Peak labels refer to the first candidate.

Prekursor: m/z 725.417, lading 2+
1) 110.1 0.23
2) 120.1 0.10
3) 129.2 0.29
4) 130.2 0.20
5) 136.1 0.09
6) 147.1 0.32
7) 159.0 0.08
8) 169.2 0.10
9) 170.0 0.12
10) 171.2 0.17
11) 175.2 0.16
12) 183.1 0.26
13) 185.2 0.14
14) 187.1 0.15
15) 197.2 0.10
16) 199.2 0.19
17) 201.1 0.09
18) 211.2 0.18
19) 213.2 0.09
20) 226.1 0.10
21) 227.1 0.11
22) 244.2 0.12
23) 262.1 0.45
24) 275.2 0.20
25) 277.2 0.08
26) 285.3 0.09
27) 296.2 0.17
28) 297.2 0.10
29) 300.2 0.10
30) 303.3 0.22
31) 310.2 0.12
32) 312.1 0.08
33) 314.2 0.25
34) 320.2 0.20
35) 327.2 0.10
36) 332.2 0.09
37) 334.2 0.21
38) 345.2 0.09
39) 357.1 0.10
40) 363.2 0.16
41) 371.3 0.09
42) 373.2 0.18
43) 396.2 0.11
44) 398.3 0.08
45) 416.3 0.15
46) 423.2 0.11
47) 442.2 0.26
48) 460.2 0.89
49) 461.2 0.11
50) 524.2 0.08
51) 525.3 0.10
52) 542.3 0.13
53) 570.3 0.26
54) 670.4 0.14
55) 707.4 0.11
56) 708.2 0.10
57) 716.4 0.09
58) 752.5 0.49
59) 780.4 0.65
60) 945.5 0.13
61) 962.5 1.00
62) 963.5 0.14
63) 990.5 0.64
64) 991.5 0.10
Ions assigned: y1 +K (147.1), y2 +D (262.1), y3 +T (363.2), y4 +P (460.2), y6 +PL (670.4), b3 +RLG (327.2), b5 +GW (570.3), b7 +PL (780.4), b9 +PL (990.5), y3-H2O (345.2), y4-H2O (442.2), b3-NH3 (310.2), a5 (542.3), a7 (752.5), a9 (962.5), a1 or y1-H2O (129.2), p-H2O 2+ (716.4), immonium W (159.0), y4 isotope (461.2), b9 isotope (991.5)
Leading candidate: RLGGWPLPLPTDK
Probability: 99%
PTMs: none; Backbone bonds with an ion: 7 of 12; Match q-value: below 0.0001; Stretches of unproven order: R1-G3, G4-W5, P6-L7, P8-L9

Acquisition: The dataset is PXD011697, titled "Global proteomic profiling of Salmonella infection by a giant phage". Species: Salmonella phage SPN3US. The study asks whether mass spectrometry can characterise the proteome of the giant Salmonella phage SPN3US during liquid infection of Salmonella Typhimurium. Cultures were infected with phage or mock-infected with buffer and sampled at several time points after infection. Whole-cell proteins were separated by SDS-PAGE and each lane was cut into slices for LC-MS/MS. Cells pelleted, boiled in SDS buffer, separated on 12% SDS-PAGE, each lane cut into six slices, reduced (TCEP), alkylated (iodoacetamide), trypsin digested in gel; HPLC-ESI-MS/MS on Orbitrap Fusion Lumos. Digestion of the proteins employed trypsin. The spectra were recorded on Orbitrap Fusion Lumos. Fragment masses are of low resolution, good to about 0.5 m/z.